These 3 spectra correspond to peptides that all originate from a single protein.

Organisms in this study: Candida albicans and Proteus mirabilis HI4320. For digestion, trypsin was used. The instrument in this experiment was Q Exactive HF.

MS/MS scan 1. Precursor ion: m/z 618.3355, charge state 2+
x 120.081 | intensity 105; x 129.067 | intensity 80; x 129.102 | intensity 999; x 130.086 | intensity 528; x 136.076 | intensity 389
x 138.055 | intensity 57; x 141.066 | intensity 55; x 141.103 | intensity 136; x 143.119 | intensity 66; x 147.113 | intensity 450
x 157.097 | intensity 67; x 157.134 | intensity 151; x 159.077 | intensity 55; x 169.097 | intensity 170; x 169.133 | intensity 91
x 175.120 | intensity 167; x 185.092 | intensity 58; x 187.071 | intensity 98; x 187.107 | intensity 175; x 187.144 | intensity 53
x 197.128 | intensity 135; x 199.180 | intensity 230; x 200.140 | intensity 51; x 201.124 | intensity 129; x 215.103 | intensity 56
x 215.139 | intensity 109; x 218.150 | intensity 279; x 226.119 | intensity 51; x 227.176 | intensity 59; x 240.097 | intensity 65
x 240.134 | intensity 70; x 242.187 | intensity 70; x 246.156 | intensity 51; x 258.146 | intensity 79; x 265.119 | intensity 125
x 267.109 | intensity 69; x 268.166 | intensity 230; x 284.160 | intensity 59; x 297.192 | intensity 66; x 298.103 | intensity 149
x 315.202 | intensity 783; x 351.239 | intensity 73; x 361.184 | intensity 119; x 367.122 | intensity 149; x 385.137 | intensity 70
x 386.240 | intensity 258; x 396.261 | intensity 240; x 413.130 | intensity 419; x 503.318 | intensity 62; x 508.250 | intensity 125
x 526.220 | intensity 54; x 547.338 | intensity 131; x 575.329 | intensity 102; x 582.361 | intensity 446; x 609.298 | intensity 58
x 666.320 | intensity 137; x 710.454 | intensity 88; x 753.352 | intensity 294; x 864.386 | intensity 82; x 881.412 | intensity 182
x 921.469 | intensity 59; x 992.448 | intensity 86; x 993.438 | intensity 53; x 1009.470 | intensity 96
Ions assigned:
y1 +K	147.113
y2 +A	218.150
y3 +P	315.202
y4 +A	386.240
y6 +PV	582.361
y7 +K	710.454
b3 +[Gln->pyro-Glu]-QDA	298.103
b4 +D	413.130
b9	921.469
y1-H2O	129.102
y1-NH3	130.086
y2-H2O	200.140
y2-NH3	201.124
y3-H2O	297.192
a4	385.137
internal-APA	240.134
internal-PVA	268.166
internal-KPVA	396.261
Call: [Gln->pyro-Glu]-QDADLKPVAPAK, probability 99%
Probable co-eluting peptide: LLQQSGTFGER (2+), giving y1 175.120, b2 227.176, y3 361.184, y4 508.250, y5 609.298, y6 666.320, y7 753.352, y8 881.412, y9 1009.470

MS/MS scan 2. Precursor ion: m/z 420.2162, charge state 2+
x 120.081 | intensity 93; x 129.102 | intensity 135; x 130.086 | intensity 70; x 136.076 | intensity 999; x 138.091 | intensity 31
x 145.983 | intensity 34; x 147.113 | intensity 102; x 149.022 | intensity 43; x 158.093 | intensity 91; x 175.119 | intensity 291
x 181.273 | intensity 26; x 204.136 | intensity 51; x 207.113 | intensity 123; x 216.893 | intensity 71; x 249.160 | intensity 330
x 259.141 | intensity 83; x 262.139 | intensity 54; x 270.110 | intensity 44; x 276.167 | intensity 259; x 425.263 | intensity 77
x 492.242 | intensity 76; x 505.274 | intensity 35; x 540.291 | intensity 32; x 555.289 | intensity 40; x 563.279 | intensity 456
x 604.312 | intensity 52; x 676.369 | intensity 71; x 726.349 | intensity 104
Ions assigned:
y1 +R	175.119
y2 +T	276.167
y4 +SE	492.242
y5 +A	563.279
y6 +I	676.369
y1-NH3	158.093
b2-H2O	259.141
a2	249.160
imm Y	136.076
Call: YIASETR, probability 99%

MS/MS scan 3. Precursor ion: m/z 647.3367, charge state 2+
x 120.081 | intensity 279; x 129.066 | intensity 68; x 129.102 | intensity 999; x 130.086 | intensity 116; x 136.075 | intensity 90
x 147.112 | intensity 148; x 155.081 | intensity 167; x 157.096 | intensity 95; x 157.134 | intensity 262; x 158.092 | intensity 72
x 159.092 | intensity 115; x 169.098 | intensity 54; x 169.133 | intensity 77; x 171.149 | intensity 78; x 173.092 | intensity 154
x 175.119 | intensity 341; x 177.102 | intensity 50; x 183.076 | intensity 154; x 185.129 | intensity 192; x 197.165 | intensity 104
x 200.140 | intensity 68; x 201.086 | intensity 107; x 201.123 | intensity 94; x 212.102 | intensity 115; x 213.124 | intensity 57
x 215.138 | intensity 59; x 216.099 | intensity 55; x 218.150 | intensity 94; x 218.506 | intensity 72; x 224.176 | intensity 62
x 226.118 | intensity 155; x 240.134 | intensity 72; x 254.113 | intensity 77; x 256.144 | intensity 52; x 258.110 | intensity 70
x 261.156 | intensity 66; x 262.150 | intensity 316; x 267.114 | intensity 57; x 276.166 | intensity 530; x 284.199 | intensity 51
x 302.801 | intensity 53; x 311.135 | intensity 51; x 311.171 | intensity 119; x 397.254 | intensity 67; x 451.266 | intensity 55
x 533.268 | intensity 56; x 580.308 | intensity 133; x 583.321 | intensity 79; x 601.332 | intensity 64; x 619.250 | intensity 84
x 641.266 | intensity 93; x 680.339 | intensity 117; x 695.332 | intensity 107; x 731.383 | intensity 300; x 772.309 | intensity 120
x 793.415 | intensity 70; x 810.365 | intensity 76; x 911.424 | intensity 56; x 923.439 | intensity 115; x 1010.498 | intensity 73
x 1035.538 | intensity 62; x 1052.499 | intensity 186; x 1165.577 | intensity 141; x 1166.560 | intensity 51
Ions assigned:
y1 +R	175.119
y3 +LY	451.266
y4 +E	580.308
y5 +D	695.332
y6 +D	810.365
y7 +I	923.439
y8 +E	1052.499
y9 +I	1165.577
y1-NH3	158.092
b2-H2O	224.176
imm Y	136.075
Call: KIEIDDELYR, probability 99%

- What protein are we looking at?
  Negative modulator of initiation of replication (seqA, B4ESN7, Proteus mirabilis).

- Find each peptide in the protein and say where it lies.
  KIEIDDELYR (3-12), YIASETR (13-19), QDADLKPVAPAK (57-68).

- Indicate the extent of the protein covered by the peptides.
  16% of the protein: 29 of 183 residues.